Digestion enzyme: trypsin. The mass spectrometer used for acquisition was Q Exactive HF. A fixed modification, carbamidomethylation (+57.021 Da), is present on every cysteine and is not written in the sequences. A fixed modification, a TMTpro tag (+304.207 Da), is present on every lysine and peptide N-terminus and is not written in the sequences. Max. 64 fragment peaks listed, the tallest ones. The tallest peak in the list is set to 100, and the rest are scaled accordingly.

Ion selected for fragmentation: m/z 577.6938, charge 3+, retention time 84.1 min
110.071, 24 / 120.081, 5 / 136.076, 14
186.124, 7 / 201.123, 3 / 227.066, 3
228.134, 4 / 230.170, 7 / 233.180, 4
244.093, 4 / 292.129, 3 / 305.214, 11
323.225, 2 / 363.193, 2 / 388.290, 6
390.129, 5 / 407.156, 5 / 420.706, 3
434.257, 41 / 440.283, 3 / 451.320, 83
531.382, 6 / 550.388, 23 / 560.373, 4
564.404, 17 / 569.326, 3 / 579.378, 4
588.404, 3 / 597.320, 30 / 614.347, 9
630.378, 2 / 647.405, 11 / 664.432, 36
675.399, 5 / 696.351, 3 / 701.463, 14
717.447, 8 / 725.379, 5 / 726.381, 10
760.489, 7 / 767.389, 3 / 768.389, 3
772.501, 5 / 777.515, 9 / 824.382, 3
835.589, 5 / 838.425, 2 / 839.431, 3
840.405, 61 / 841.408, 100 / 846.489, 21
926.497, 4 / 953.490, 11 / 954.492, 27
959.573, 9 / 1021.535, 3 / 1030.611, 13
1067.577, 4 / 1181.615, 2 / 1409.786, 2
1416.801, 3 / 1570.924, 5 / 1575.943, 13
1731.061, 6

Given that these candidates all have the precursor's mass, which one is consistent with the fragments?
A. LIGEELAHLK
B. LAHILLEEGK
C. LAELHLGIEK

Choose A, LIGEELAHLK.

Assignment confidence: very high, 99%
Fragment annotation: 451.320: y1; 110.071: immonium H; 846.489: b5; 564.404: y2; 701.463: y3; 1030.611: b7; 305.214: whole tag; 959.573: b6; 717.447: b4; 1731.061: prec; 531.382: b2; 772.501: y4; 588.404: b3